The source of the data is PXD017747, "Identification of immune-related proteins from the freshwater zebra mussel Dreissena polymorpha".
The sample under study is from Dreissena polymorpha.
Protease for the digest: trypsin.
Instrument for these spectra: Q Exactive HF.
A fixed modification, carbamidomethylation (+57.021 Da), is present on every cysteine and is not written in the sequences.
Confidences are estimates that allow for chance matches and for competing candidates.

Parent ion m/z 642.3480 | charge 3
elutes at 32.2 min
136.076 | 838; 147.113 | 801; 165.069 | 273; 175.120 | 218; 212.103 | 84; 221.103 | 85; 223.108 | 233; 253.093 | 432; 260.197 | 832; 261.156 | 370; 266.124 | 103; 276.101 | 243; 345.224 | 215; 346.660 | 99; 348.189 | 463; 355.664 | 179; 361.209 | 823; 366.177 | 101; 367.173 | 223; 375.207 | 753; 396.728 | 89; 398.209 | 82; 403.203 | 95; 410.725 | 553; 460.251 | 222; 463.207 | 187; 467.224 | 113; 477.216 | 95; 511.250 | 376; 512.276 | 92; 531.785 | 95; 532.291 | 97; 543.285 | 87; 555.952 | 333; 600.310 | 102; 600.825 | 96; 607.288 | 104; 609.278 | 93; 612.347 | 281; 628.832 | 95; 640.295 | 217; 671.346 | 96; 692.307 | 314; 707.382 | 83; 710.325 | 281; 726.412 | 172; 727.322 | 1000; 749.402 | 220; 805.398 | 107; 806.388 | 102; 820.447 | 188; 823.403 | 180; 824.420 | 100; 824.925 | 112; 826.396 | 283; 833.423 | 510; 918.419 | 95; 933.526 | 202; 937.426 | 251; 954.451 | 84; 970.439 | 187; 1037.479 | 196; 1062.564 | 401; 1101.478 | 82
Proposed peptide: VLRNEHALEHTLHDIK
P(correct): 0.99
Formula: C84H137N27O25; Calculated mass: 1924.0279 Da; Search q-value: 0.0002; Source protein: C1q domain-containing protein (DPMN_135949, A0A9D4JG89); Position in protein: 41-56; Species: Dreissena polymorpha
Identified fragments:
y2: 260.20
y1: 147.11
b6++: 375.21
b7++: 410.73
b14++: 833.42
b9: 1062.56
b5: 612.35
b6: 749.40
b8: 933.53
b7: 820.45
y6: 726.41
int(TLHD): 467.22
b14-NH3++: 824.93
b10++: 600.31
int(LHD): 366.18
b14-H2O++: 824.42
b9++ isotope: 532.29
b9++: 531.79
y4: 512.28
b12++: 707.38